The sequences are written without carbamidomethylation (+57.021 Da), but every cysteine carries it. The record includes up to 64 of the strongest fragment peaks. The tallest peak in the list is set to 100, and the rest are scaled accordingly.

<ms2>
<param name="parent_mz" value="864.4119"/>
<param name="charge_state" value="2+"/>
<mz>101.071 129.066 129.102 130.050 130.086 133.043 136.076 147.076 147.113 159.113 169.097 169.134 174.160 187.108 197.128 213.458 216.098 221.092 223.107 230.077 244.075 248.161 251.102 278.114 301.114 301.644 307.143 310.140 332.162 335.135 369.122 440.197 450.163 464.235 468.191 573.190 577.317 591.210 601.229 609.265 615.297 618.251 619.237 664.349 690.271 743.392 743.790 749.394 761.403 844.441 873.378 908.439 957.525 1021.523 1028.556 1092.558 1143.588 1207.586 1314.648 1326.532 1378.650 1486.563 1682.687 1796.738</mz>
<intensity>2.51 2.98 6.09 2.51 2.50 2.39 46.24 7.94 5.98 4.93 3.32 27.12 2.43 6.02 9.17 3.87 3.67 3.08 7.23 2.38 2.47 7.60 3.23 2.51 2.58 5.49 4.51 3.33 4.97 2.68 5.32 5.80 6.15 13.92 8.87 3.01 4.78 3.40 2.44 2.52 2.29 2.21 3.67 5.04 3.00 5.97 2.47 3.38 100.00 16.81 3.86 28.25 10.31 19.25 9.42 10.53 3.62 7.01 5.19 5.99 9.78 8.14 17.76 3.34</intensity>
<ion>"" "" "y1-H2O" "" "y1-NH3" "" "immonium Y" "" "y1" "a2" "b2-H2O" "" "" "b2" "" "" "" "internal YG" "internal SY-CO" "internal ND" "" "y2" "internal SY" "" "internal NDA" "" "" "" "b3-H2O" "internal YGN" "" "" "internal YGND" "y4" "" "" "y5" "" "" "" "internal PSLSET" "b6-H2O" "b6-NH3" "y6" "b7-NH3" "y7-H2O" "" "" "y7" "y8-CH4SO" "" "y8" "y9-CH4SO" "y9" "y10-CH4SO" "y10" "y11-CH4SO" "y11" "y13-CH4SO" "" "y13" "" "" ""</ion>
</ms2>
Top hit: VSYGNDALM[Oxidation]PSLSETK
Reliability: 0.99
Formula: C73H118N18O28S
Order not shown by the fragments: V1-S2, G4-N5, S13-E14

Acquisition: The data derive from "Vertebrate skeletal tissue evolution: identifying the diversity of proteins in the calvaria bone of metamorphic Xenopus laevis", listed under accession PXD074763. Source organism: Xenopus laevis. Enzyme used for proteolysis: trypsin. MS used: Q Exactive HF-X. Peaks come from MaxQuant's processed lists, in which most multiply charged fragments are given as 1+.